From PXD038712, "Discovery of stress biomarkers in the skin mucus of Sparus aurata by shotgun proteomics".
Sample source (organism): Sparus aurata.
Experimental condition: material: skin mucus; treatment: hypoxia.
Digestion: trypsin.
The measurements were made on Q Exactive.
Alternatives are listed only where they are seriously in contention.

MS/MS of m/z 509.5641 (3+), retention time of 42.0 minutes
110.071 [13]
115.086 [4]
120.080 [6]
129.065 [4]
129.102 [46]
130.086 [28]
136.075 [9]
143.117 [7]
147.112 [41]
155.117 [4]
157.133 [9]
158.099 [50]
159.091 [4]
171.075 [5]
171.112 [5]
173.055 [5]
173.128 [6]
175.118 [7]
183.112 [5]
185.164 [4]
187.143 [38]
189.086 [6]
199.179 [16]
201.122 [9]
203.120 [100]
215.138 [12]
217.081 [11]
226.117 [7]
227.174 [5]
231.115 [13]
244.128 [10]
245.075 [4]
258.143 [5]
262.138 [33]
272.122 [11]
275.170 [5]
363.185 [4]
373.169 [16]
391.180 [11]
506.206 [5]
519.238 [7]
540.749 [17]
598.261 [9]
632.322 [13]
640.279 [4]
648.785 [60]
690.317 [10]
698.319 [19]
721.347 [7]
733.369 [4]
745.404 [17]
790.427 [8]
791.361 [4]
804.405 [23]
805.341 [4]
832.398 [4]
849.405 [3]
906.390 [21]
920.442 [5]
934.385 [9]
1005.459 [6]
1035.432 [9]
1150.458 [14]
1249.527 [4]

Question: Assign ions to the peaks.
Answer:
| m/z | ion |
|---|---|
| 147.112 | y1 |
| 262.138 | y2 |
| 391.180 | y3 |
| 506.206 | y4 |
| 540.749 | y9^2 |
| 598.261 | y10^2 |
| 648.785 | y11^2 |
| 698.319 | y12^2 |
| 231.115 | b2 |
| 129.102 | y1-18 |
| 130.086 | y1-17 |
| 244.128 | y2-18 |
| 373.169 | y3-18 |
| 203.120 | a2 |
| 173.128 | VT-28 internal |
| 183.112 | VT-18 internal |
| 189.086 | TD-28 internal |
| 201.122 | VT internal |
| 217.081 | TD internal |
| 245.075 | DE internal |
| 120.080 | immonium F |

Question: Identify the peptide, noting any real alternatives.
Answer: MVTDAERFADEDK
Certainty: 0.99

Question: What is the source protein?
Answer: Endoplasmic reticulum chaperone BIP (HSPA5, A0A671V0X6), residues 547 to 559.